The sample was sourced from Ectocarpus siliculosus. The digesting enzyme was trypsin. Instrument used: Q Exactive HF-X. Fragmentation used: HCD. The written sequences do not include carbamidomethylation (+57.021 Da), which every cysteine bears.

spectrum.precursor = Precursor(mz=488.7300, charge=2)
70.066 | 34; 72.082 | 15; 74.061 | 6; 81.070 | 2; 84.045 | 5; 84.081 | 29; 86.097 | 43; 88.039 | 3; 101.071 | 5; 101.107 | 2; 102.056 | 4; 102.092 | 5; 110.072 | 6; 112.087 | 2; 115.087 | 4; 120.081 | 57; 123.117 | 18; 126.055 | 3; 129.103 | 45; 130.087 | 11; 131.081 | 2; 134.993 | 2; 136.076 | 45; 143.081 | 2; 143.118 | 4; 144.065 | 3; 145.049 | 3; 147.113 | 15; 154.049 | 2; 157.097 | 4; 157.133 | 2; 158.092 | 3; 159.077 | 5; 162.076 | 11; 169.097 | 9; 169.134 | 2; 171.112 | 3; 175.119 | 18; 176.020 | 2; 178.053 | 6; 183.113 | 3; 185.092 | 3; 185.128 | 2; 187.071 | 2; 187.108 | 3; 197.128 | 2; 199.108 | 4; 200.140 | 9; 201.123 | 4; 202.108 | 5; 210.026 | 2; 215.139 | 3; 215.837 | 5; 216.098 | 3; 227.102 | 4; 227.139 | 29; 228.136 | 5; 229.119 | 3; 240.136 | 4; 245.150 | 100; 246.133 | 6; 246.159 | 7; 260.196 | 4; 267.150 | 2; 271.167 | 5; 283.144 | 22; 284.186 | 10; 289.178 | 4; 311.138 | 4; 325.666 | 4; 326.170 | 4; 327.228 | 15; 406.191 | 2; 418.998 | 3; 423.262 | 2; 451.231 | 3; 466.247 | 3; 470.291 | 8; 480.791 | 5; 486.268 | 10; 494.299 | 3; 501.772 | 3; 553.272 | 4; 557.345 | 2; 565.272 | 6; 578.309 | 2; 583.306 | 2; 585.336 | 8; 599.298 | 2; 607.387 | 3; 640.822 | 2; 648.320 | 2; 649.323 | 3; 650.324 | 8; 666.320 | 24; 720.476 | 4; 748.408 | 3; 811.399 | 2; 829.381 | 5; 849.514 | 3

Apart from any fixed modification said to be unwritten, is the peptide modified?
No, none.

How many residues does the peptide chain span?
Length: 7 residues.

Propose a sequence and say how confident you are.
FYTNFER
Reliability: 0.98

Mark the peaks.
immonium T = 74.06, immonium E-H2O = 84.05, immonium E = 102.06, immonium R-NH3 = 112.09, immonium F = 120.08, immonium Y = 136.08, y1-NH3 = 158.09, y1 = 175.12, y4²⁺ = 283.14, b2 = 311.14, y6-H2O²⁺ = 406.19, y3 = 451.23, y4 = 565.27, y5-H2O = 648.32, y5 = 666.32, y6 = 829.38

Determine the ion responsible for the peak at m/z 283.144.
m/z 283.144 is y4²⁺: the last 4 residues (NFER), charge 2+.

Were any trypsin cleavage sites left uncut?
Zero.

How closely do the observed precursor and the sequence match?
Error in ppm: +0.4 (calculated m/z 488.7298).